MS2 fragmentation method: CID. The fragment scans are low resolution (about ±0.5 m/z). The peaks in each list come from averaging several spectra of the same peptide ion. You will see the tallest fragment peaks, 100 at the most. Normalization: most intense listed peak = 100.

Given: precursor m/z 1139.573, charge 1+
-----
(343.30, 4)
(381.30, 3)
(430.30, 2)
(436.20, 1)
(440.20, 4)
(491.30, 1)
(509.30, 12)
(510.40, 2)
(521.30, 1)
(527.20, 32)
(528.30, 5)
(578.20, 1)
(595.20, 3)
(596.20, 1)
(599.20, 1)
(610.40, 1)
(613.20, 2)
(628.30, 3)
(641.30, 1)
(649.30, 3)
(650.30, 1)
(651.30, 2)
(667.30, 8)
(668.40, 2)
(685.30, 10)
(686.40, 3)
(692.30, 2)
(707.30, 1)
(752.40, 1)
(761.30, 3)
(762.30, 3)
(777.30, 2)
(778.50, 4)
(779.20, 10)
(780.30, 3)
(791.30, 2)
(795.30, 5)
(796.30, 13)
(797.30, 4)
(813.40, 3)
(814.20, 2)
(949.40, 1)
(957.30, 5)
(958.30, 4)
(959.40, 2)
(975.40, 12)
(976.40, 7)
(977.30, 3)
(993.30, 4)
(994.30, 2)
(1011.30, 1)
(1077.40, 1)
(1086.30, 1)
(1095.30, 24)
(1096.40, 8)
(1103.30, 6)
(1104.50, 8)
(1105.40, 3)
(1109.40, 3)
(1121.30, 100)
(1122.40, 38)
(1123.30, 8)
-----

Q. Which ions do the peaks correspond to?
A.
  509.30 y5-H2O+
  510.40 y5-H2O+ isotope
  527.20 y5+
  528.30 y5+ isotope
  595.20 b5-H2O+
  628.30 y6+
  667.30 y7-H2O+
  668.40 y7-H2O+ isotope
  685.30 y7+
  686.40 y7+ isotope
  779.20 b7-H2O+
  780.30 b7-H2O+ isotope
  796.30 y8-NH3+
  797.30 y8-NH3+ isotope
  813.40 y8+
  975.40 b9-H2O+
  1121.30 precursor-H2O+

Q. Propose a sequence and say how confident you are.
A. YYQGTPSPVK [firm]

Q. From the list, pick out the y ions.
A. y5, y6, y7 and y8.